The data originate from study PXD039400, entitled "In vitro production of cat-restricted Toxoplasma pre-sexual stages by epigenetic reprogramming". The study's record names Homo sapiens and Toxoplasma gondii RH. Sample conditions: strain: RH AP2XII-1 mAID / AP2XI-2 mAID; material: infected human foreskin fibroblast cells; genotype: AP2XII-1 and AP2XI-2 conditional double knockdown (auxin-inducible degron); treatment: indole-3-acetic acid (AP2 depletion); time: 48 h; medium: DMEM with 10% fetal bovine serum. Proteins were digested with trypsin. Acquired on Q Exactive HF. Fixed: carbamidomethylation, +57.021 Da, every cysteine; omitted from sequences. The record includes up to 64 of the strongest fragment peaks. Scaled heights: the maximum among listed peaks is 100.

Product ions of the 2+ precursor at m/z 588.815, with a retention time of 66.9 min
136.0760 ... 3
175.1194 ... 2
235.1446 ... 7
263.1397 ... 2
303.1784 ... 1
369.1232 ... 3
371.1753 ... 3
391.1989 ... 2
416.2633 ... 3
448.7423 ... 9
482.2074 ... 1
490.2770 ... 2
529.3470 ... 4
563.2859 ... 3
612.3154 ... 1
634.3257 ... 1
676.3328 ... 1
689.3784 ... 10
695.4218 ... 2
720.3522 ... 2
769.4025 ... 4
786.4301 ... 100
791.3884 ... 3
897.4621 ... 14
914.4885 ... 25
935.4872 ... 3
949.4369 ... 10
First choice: YVQPCLLQR
Conf.: 99%
Alternatives: nothing close
Modified residues: only the fixed ones; Theoretical neutral mass: 1175.6121 Da; Backbone bonds with an ion: 7 of 8; Observed mass: 1175.615 Da; Residues the ladder does not order: Y1-V2
Identified fragments: y1 +R = 175.1194 | y2 +Q = 303.1784 | y3 +L = 416.2633 | y4 +L = 529.3470 | y5 +C = 689.3784 | y6 +P = 786.4301 | y7 +Q = 914.4885 | b2 +YV = 263.1397 | b3 +Q = 391.1989 | y6-NH3 = 769.4025 | y7-NH3 = 897.4621 | a2 = 235.1446 | PCL internal = 371.1753 | PCLLQ internal = 612.3154 | imm(Y) = 136.0760